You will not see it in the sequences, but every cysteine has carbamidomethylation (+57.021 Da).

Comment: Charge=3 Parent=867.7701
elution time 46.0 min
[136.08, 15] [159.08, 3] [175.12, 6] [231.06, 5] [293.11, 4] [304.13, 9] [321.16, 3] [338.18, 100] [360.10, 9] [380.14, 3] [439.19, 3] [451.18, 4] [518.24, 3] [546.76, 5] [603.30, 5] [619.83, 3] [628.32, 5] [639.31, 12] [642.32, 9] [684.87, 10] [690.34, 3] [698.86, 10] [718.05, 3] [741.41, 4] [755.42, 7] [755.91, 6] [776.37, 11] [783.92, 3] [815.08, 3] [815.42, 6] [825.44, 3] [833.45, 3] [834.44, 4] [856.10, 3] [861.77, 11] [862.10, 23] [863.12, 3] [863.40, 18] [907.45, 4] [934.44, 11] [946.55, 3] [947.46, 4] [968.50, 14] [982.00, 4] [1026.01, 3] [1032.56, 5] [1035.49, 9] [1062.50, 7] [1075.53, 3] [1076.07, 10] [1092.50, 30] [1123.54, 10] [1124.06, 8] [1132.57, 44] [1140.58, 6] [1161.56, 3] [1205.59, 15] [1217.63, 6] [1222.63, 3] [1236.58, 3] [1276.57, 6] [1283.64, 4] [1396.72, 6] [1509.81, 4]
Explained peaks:
136.08 → Y immonium
159.08 → b2+
175.12 → y1+
293.11 → YE internal
304.13 → b3-H2O+
321.16 → y2-NH3+
338.18 → y2+
380.14 → SYE internal
439.19 → HSVD internal
451.18 → b4+
518.24 → y9++
546.76 → y10++
603.30 → y11++
639.31 → y5+
642.32 → b12++
698.86 → b13++
776.37 → y6+
783.92 → b15++
815.08 → y22+++
815.42 → y22+++ iso1
825.44 → b16-H2O++
834.44 → b16++
861.77 → precursor-H2O+++
862.10 → precursor-NH3+++
863.40 → y7+
934.44 → y8+
968.50 → y18++
982.00 → b19++
1032.56 → y19++
1035.49 → y9+
1076.07 → y20++
1092.50 → y10+
1124.06 → b22-NH3++
1132.57 → b22++
1140.58 → y21++
1205.59 → y11+
1283.64 → b12+
1396.72 → b13+
1509.81 → b14+
Proposed peptide: ASYESKGSRGLFILGTASHSVDYR (confidence 99%)
PTMs: none | Molecular formula: C114H177N33O37 | Theoretical neutral mass: 2600.2983 Da | Mass error: -3.8 ppm | Taxon: Homo sapiens | Measured neutral mass: 2600.288 Da | Order not fixed by the main ion series: A1-S2, G7-F12, S20-D22

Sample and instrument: organism=Homo sapiens. Digestion: trypsin. The fragmentation method was HCD.